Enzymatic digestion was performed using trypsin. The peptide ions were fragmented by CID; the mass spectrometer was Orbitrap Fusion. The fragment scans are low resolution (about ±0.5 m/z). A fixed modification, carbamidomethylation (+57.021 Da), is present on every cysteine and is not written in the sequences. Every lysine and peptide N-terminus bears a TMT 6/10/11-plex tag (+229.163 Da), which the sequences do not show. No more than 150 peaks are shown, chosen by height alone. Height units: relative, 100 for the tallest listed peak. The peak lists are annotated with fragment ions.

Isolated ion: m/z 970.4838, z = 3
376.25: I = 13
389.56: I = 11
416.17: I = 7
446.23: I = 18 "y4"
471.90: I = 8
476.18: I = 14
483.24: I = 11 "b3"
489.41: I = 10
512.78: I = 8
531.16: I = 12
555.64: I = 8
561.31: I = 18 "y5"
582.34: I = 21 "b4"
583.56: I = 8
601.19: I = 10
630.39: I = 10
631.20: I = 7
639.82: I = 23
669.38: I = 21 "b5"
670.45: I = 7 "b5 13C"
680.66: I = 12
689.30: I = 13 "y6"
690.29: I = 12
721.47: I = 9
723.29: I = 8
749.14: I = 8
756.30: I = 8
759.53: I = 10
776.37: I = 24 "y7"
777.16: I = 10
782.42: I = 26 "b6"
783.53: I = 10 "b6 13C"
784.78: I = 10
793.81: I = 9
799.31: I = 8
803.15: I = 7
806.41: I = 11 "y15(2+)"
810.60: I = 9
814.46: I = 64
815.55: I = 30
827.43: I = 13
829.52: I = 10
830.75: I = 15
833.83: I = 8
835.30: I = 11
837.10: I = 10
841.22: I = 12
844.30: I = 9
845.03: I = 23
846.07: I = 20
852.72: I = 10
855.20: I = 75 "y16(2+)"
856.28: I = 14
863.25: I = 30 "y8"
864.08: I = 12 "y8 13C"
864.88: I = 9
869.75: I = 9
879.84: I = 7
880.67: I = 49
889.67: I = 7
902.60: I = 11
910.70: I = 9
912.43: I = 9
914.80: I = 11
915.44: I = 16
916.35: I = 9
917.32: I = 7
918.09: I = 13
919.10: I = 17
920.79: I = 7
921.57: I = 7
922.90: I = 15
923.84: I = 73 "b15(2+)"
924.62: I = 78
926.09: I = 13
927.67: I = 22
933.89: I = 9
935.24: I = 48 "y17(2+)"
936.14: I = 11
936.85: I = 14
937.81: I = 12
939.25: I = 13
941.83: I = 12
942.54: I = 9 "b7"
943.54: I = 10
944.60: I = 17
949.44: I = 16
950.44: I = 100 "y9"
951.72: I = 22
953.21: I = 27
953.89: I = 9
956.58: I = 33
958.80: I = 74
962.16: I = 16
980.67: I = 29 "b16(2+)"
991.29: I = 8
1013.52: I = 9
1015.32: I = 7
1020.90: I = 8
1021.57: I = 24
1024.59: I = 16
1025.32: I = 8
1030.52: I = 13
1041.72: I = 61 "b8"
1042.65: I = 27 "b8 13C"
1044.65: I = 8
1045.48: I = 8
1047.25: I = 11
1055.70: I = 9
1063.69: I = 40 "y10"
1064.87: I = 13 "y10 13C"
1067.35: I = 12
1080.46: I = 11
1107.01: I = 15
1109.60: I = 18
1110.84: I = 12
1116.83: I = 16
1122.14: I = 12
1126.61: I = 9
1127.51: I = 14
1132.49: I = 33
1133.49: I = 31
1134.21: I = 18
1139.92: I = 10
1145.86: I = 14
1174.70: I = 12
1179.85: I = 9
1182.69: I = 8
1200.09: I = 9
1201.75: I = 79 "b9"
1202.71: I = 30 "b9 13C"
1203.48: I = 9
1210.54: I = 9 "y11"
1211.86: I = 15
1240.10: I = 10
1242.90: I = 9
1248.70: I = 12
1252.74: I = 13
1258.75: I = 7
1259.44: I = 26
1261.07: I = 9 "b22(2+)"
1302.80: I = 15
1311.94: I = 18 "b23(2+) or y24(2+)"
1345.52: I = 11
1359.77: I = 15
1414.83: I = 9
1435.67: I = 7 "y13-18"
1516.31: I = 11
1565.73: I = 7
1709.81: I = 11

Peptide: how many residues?
Number of residues: 25.

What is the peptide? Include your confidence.
GPVVSLCVCPTGDQFLSSSQDGTLR
Estimated probability: 99%